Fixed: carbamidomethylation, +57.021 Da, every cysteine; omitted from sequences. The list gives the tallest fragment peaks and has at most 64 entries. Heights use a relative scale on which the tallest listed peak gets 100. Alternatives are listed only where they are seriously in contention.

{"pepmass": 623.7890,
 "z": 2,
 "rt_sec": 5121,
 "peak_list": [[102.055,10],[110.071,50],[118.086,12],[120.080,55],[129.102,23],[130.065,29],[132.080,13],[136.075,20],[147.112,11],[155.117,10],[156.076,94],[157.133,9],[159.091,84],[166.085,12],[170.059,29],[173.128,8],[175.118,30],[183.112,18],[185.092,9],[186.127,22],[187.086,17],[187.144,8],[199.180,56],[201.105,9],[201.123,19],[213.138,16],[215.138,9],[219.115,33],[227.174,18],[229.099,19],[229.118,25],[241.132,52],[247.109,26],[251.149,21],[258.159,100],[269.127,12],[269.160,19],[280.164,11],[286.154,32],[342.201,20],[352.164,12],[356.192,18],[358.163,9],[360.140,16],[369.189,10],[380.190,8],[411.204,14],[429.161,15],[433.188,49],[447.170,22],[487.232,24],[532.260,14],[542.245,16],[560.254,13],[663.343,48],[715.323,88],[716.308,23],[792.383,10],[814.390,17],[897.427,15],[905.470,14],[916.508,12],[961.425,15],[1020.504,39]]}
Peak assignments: 110.071 -> H immonium, 156.076 -> y1, 159.091 -> W immonium, 251.149 -> y2-H2O, 258.159 -> a2, 269.160 -> y2, 286.154 -> b2, 356.192 -> y3, 358.163 -> y6^2, 360.140 -> int(PMM), 369.189 -> b3-CH4SO, 433.188 -> b3, 447.170 -> int(PMMS), 487.232 -> y4, 532.260 -> b4, 560.254 -> int(PMMSL), 715.323 -> y6, 814.390 -> y7, 897.427 -> y8-CH4SO, 961.425 -> y8
Match: WVM[Oxidation]VPMMSLH
ID confidence: confident, 99%
Modified residues: oxidation on M3
Elemental formula: C56H87N13O13S3
Error: -5.9 ppm
Protein: Alpha-1-antichymotrypsin (SERPINA3, P01011)
Position in protein: 238-247
Neutral mass: 1245.563 Da
Specificity: one end was not made by the enzyme

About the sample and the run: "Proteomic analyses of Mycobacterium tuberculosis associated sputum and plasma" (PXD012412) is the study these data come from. The study covers Mycobacterium tuberculosis and Homo sapiens. Protein cleavage by trypsin. Instrument used: Q Exactive. Fragmentation used: HCD.